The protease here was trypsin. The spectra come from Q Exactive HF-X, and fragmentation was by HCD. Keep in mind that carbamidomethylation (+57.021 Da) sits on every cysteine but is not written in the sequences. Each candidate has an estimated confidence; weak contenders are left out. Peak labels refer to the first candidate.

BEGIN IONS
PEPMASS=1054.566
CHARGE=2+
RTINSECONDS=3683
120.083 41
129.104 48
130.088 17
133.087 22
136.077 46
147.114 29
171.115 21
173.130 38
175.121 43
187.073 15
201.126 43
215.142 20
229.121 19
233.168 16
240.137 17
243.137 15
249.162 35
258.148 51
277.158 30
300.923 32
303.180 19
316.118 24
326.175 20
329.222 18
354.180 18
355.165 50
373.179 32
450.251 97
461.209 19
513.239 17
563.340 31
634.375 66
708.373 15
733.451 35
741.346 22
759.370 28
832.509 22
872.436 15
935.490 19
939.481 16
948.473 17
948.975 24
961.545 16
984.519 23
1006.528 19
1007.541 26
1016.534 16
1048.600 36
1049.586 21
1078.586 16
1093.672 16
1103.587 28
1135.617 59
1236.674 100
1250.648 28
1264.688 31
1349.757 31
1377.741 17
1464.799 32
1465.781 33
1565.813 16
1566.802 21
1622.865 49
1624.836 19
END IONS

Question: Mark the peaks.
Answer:
120.083,F immonium
171.115,int(LG)
175.121,y1
201.126,a2
215.142,int(IT)
229.121,b2
258.148,a3
303.180,y2
355.165,b4-H2O
373.179,b4
450.251,y3
563.340,y4
634.375,y5
733.451,y6
741.346,b8-H2O
759.370,b8
832.509,y7
872.436,b9
961.545,y8
1048.600,y9
1135.617,y10
1236.674,y11
1349.757,y12
1464.799,y13
1565.813,y14
1622.865,y15

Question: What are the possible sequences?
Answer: IN(+0.98)GSLGTDITSSEVVAIFQR [98%]